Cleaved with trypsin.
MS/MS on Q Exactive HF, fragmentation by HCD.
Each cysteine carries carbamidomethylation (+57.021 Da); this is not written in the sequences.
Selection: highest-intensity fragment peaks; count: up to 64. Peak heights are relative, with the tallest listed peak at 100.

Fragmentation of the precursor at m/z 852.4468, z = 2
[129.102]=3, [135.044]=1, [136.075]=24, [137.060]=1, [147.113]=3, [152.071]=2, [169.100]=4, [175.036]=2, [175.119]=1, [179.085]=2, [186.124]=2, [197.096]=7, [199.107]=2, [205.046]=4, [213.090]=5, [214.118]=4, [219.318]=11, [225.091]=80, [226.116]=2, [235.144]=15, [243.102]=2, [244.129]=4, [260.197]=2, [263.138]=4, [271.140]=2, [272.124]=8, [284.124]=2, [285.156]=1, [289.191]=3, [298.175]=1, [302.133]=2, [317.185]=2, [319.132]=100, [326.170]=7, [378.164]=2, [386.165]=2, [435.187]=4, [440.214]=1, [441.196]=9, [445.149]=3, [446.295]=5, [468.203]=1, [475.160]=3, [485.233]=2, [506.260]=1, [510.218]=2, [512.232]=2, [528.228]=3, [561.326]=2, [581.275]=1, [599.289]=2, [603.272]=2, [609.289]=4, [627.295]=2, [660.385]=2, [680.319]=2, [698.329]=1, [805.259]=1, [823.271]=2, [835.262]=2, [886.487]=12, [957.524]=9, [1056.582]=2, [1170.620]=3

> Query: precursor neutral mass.
(m/z − 1.00728) × 2 = 1702.879 Da.

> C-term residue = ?
Residue: lysine (K).

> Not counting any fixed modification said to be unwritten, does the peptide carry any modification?
No, none to report.

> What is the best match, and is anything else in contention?
YVDGVNVAPEVDSVLK, firm, 99%

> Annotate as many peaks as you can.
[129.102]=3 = y1-18, [135.044]=1 = unassigned, [136.075]=24 = imm(Y), [137.060]=1 = unassigned, [147.113]=3 = y1, [152.071]=2 = unassigned, [169.100]=4 = unassigned, [175.036]=2 = unassigned, [175.119]=1 = unassigned, [179.085]=2 = unassigned, [186.124]=2 = unassigned, [197.096]=7 = unassigned, [199.107]=2 = unassigned, [205.046]=4 = unassigned, [213.090]=5 = unassigned, [214.118]=4 = unassigned, [219.318]=11 = unassigned, [225.091]=80 = unassigned, [226.116]=2 = unassigned, [235.144]=15 = a2, [243.102]=2 = unassigned, [244.129]=4 = unassigned, [260.197]=2 = y2, [263.138]=4 = b2, [271.140]=2 = internal GVN, [272.124]=8 = internal VDG, [284.124]=2 = internal VDS-18, [285.156]=1 = internal NVA, [289.191]=3 = unassigned, [298.175]=1 = unassigned, [302.133]=2 = internal VDS, [317.185]=2 = unassigned, [319.132]=100 = unassigned, [326.170]=7 = internal PEV, [378.164]=2 = b3, [386.165]=2 = internal DGVN, [435.187]=4 = b4, [440.214]=1 = unassigned, [441.196]=9 = internal PEVD, [445.149]=3 = unassigned, [446.295]=5 = y4, [468.203]=1 = unassigned, [475.160]=3 = unassigned, [485.233]=2 = unassigned, [506.260]=1 = unassigned, [510.218]=2 = unassigned, [512.232]=2 = unassigned, [528.228]=3 = internal PEVDS, [561.326]=2 = y5, [581.275]=1 = unassigned, [599.289]=2 = unassigned, [603.272]=2 = unassigned, [609.289]=4 = unassigned, [627.295]=2 = internal PEVDSV, [660.385]=2 = y6, [680.319]=2 = unassigned, [698.329]=1 = unassigned, [805.259]=1 = unassigned, [823.271]=2 = unassigned, [835.262]=2 = unassigned, [886.487]=12 = y8, [957.524]=9 = y9, [1056.582]=2 = y10, [1170.620]=3 = y11

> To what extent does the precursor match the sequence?
Error in ppm: +0.8 (calculated m/z 852.4462).

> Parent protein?
Glucose-6-phosphate isomerase (PGI1, P12709), residues 121 to 136.

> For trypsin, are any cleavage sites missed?
None were missed.